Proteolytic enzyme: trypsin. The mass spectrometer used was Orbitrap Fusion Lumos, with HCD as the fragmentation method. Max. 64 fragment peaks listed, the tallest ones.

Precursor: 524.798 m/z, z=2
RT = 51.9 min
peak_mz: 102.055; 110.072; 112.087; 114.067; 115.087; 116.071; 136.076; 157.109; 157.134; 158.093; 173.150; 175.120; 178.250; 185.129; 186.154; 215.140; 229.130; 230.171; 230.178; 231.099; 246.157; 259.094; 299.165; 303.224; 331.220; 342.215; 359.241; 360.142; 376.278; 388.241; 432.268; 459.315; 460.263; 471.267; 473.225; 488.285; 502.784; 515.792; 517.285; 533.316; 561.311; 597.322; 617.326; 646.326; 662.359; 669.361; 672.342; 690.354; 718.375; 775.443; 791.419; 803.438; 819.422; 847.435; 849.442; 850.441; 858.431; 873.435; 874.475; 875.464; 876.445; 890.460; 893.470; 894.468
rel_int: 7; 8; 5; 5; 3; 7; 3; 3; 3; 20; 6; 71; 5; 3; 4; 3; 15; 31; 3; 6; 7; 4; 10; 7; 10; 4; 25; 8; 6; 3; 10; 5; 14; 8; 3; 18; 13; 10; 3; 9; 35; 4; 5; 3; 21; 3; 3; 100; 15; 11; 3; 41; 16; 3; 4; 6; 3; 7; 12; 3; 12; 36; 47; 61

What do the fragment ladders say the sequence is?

With m/z 524.798 and charge 2+, the precursor has a neutral mass of 1047.581 Da.

y-ion ladder, read starting at the C-terminus, from H2O plus a proton (19.018):
y1 175.120: +156.102 = R
y2 246.157: +71.037 = A
y3 359.241: +113.084 = L/I
y4 488.285: +129.044 = E
y5 617.326: +129.041 = E
y6 718.375: +101.049 = T
End of the y ladder to MH+: 330.21 = T with the terminal +229.16

b series, read from the N-terminus, beginning at a proton (1.007):
b1 331.220: +330.213 = T with the terminal +229.16
b2 432.268: +101.048 = T
b3 561.311: +129.043 = E
b4 690.354: +129.043 = E
b5 803.438: +113.084 = L/I
b6 874.475: +71.037 = A
From the final b ion to the full peptide (MH+, water subtracted): 156.10 = R

The assignment is [TMT6plex]-TTEELAR, and calculation gives its mass as 1047.576 Da. The ladders do not distinguish L from I.

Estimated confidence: 0.99
Explained peaks:
immonium E 102.06
immonium R-NH3 112.09
y1-H2O 157.11
int. LA-CO 157.13
y1-NH3 158.09
y1 175.12
int. LA 185.13
y2-NH3 229.13
cleaved tag 230.17
int. TE 231.10
y2 246.16
int. EE 259.09
a1 303.22
b1 331.22
y3-NH3 342.22
y3 359.24
int. TEE 360.14
b2 432.27
int. TEEL 473.23
y4 488.29
prec-H2O++ 515.79
a3 533.32
b3 561.31
y5 617.33
a4 662.36
b4-H2O 672.34
b4 690.35
y6 718.38
a5 775.44
b5 803.44
b6 874.48